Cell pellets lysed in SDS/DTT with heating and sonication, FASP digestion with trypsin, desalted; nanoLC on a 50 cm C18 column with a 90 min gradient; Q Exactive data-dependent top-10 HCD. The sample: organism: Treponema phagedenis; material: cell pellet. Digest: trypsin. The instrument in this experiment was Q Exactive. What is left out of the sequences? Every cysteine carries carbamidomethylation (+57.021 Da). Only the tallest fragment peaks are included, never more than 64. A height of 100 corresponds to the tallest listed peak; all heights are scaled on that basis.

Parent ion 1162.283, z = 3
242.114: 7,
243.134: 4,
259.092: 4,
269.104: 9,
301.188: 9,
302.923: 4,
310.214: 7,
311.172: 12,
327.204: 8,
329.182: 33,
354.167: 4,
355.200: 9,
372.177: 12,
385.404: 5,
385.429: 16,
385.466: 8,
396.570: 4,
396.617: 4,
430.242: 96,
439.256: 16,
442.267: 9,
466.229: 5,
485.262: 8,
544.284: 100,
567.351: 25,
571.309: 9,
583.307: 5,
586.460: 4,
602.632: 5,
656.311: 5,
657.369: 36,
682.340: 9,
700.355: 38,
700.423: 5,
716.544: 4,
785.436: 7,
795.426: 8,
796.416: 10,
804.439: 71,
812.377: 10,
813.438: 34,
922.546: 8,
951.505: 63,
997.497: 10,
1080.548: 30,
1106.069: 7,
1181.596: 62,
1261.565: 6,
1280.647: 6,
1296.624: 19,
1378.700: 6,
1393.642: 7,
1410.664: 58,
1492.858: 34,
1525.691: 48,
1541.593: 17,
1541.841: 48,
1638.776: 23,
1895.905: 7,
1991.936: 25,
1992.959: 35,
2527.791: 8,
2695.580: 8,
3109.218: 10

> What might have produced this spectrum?
NTLIEEIIKPVLEPSGLLDNDTEFFINPTGR
Posterior probability: 99%
Could also be: none

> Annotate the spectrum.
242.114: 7 internal PSG,
243.134: 4 internal IE,
259.092: 4 internal EE,
269.104: 9 ?,
301.188: 9 a3,
302.923: 4 ?,
310.214: 7 internal PVL,
311.172: 12 b3-18,
327.204: 8 ?,
329.182: 33 b3,
354.167: 4 internal IEE-18,
355.200: 9 internal PSGL,
372.177: 12 internal IEE,
385.404: 5 ?,
385.429: 16 ?,
385.466: 8 ?,
396.570: 4 ?,
396.617: 4 ?,
430.242: 96 y4,
439.256: 16 internal PVLE,
442.267: 9 b4,
466.229: 5 ?,
485.262: 8 internal LIEE,
544.284: 100 y5,
567.351: 25 ?,
571.309: 9 b5,
583.307: 5 internal PSGLLD,
586.460: 4 ?,
602.632: 5 ?,
656.311: 5 ?,
657.369: 36 y6,
682.340: 9 b6-18,
700.355: 38 b6,
700.423: 5 ?,
716.544: 4 ?,
785.436: 7 a7,
795.426: 8 b7-18,
796.416: 10 b7-17,
804.439: 71 y7,
812.377: 10 ?,
813.438: 34 b7,
922.546: 8 ?,
951.505: 63 y8,
997.497: 10 ?,
1080.548: 30 y9,
1106.069: 7 ?,
1181.596: 62 y10,
1261.565: 6 ?,
1280.647: 6 ?,
1296.624: 19 y11,
1378.700: 6 ?,
1393.642: 7 y12-17,
1410.664: 58 y12,
1492.858: 34 b13,
1525.691: 48 y13,
1541.593: 17 ?,
1541.841: 48 ?,
1638.776: 23 y14,
1895.905: 7 y17,
1991.936: 25 ?,
1992.959: 35 y18,
2527.791: 8 ?,
2695.580: 8 ?,
3109.218: 10 ?

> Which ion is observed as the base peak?
m/z 544.284: y5, the last 5 residues (NPTGR), charge 1+.

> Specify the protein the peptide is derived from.
S-adenosylmethionine synthase (metK, A0A0B7GQP7, Treponema phagedenis), residues 207 to 237.

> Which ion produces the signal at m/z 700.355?
The signal at m/z 700.355 is annotated b6: the first 6 residues (NTLIEE), charge 1+.